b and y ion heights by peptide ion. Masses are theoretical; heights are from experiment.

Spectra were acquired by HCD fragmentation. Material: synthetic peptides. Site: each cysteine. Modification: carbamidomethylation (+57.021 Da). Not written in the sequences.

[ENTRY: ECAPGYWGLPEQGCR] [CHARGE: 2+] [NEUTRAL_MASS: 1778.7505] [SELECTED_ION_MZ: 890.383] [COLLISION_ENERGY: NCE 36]
# m/z | intensidad % | asignación
175.119 | 22.0 | y1
290.081 | 12.0 | b2
335.150 | 2.0 | y2
361.118 | 4.0 | b3
392.171 | 8.0 | y3
520.230 | 18.0 | y4
649.272 | 4.0 | y5
710.327 | 3.0 | y12^2
746.325 | 100.0 | y6
859.409 | 10.0 | y7
916.431 | 67.0 | y8
1102.510 | 46.0 | y9
1265.573 | 8.0 | y10
1322.595 | 10.0 | y11
1419.647 | 26.0 | y12
1490.685 | 3.0 | y13
END

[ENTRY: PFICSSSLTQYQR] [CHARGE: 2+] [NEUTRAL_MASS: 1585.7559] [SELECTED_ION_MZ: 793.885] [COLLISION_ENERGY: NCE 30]
# m/z | intensidad % | asignación
175.119 | 19.0 | y1
245.128 | 100.0 | b2
303.178 | 6.0 | y2
358.213 | 22.0 | b3
466.241 | 9.0 | y3
615.283 | 8.0 | y10^2
695.347 | 17.0 | y5
808.431 | 15.0 | y6
895.463 | 29.0 | y7
982.495 | 31.0 | y8
1069.527 | 49.0 | y9
1229.558 | 94.0 | y10
1342.642 | 42.0 | y11
1489.710 | 6.0 | y12
END

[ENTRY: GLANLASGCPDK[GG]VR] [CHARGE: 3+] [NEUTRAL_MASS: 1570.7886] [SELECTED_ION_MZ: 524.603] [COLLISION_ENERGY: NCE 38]
# m/z | intensidad % | asignación
171.113 | 24.0 | b2
175.119 | 12.0 | y1
242.150 | 7.0 | b3
274.187 | 6.0 | y2
356.193 | 4.0 | b4
364.706 | 18.0 | y5^2
444.721 | 4.0 | y6^2
469.277 | 2.0 | b5
516.325 | 21.0 | y3
516.748 | 1.0 | y8^2
627.346 | 1.0 | b7
631.352 | 13.0 | y4
728.405 | 100.0 | y5
888.436 | 8.0 | y6
945.457 | 17.0 | y7
1032.489 | 31.0 | y8
1103.526 | 17.0 | y9
1216.610 | 1.0 | y10
END

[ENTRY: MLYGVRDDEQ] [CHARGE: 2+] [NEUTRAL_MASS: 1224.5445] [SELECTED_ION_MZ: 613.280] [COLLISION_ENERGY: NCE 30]
# m/z | intensidad % | asignación
147.076 | 28.0 | y1
245.132 | 44.0 | b2
276.119 | 2.0 | y2
408.195 | 4.0 | b3
465.217 | 2.0 | b4
491.217 | 10.0 | y8^2
547.759 | 2.0 | y9^2
662.274 | 10.0 | y5
720.386 | 2.0 | b6
761.342 | 7.0 | y6
818.364 | 47.0 | y7
950.440 | 5.0 | b8
981.427 | 100.0 | y8
1079.483 | 12.0 | b9
1094.511 | 13.0 | y9
END

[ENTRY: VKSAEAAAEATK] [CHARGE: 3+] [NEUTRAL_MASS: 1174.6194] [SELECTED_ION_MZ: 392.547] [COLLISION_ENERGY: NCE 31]
# m/z | intensidad % | asignación
147.113 | 53.0 | y1
228.171 | 10.0 | b2
248.160 | 41.0 | y2
258.145 | 8.0 | b5^2
260.142 | 7.0 | y5^2
293.663 | 2.0 | b6^2
295.661 | 4.0 | y6^2
319.198 | 60.0 | y3
329.182 | 4.0 | b7^2
448.240 | 48.0 | y4
515.282 | 13.0 | b5
519.277 | 100.0 | y5
538.783 | 8.0 | y11^2
586.320 | 33.0 | b6
590.314 | 46.0 | y6
657.357 | 14.0 | b7
661.352 | 19.0 | y7
728.394 | 3.0 | b8
948.463 | 3.0 | y10
END

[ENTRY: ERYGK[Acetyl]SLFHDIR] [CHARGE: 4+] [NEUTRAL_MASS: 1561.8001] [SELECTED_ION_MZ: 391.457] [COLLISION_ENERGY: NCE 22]
# m/z | intensidad % | asignación
175.119 | 1.0 | y1
270.648 | 10.0 | y4^2
286.151 | 2.0 | b2
288.203 | 21.0 | y2
296.496 | 3.0 | y7^3
338.674 | 1.0 | b5^2
344.182 | 26.0 | y5^2
353.198 | 7.0 | y8^3
372.205 | 3.0 | y9^3
400.724 | 17.0 | y6^2
403.230 | 7.0 | y3
426.559 | 3.0 | y10^3
444.240 | 100.0 | y7^2
449.214 | 2.0 | b3
478.593 | 5.0 | y11^3
540.289 | 12.0 | y4
557.804 | 4.0 | y9^2
687.357 | 12.0 | y5
END

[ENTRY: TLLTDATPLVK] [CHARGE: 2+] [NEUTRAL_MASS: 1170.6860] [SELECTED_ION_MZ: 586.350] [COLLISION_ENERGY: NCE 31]
# m/z | intensidad % | asignación
147.113 | 3.0 | y1
215.139 | 100.0 | b2
246.181 | 6.0 | y2
328.223 | 12.0 | b3
422.742 | 2.0 | y8^2
429.271 | 3.0 | b4
456.318 | 44.0 | y4
479.284 | 3.0 | y9^2
557.366 | 9.0 | y5
628.403 | 17.0 | y6
743.430 | 42.0 | y7
844.477 | 92.0 | y8
957.562 | 84.0 | y9
END

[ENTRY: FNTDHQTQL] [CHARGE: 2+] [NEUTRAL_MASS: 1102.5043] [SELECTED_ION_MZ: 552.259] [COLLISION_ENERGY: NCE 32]
# m/z | intensidad % | asignación
132.102 | 54.0 | y1
260.160 | 20.0 | y2
262.119 | 100.0 | b2
422.683 | 43.0 | b7^2
478.193 | 22.0 | b4
615.252 | 43.0 | b5
626.326 | 18.0 | y5
743.311 | 60.0 | b6
842.400 | 36.0 | y7
844.358 | 72.0 | b7
956.443 | 32.0 | y8
972.417 | 26.0 | b8
END

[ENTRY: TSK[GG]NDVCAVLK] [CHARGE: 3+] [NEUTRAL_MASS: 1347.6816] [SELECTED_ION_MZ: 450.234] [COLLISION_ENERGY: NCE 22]
# m/z | intensidad % | asignación
147.113 | 10.0 | y1
189.087 | 7.0 | b2
260.197 | 7.0 | y2
295.670 | 10.0 | y5^2
330.651 | 10.0 | b5^2
345.204 | 5.0 | y6^2
359.265 | 5.0 | y3
380.185 | 7.0 | b6^2
430.302 | 20.0 | y4
431.225 | 11.0 | b3
495.719 | 2.0 | b8^2
580.808 | 17.0 | y9^2
590.333 | 100.0 | y5
624.324 | 12.0 | y10^2
660.295 | 22.0 | b5
689.401 | 8.0 | y6
759.363 | 7.0 | b6
804.428 | 3.0 | y7
918.471 | 4.0 | y8
1089.499 | 2.0 | b9
END

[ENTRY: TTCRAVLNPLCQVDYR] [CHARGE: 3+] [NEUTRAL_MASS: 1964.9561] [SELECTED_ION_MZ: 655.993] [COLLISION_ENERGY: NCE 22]
# m/z | intensidad % | asignación
338.182 | 12.0 | y2
345.174 | 2.0 | b6^2
401.716 | 2.0 | b7^2
420.687 | 14.0 | y6^2
453.209 | 15.0 | y3
458.737 | 35.0 | b8^2
507.263 | 61.0 | b9^2
525.755 | 75.0 | y8^2
552.278 | 11.0 | y4
563.805 | 34.0 | b10^2
582.777 | 16.0 | y9^2
590.271 | 2.0 | b5
639.319 | 2.0 | y10^2
643.821 | 13.0 | b11^2
680.336 | 28.0 | y5
689.340 | 11.0 | b6
707.850 | 6.0 | b12^2
757.384 | 6.0 | b13^2
802.424 | 20.0 | b7
840.367 | 100.0 | y6
882.438 | 11.0 | y14^2
916.467 | 68.0 | b8
953.451 | 6.0 | y7
1050.504 | 34.0 | y8
1126.604 | 12.0 | b10
1164.547 | 6.0 | y9
END